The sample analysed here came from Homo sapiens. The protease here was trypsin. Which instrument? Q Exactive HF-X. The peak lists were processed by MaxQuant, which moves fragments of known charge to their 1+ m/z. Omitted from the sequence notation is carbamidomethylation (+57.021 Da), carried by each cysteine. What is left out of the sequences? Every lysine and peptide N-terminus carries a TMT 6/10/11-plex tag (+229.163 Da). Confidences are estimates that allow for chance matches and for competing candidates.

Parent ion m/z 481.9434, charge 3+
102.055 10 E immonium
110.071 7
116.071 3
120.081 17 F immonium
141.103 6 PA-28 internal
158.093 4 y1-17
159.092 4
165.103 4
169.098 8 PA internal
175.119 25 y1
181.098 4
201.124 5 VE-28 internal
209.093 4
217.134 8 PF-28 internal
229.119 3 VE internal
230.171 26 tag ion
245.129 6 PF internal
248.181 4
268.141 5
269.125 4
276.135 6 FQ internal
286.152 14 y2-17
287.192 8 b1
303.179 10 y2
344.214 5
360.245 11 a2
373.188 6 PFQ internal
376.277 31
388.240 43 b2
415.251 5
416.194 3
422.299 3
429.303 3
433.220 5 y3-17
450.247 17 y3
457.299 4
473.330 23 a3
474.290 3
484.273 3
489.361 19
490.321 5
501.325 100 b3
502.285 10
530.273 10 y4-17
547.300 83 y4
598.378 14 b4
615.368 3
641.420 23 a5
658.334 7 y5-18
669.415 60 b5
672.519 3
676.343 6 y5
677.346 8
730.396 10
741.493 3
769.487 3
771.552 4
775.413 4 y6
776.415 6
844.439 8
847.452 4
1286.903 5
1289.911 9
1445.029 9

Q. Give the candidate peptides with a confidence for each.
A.
1) GTLPAVEPFQR (confidence 99%)

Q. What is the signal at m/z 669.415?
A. The signal at m/z 669.415 corresponds to b5, namely the first 5 residues (GTLPA), charge 1+.

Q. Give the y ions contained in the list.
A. y1, y2, y3, y4, y5 and y6.

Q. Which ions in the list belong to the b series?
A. b1, b2, b3, b4 and b5.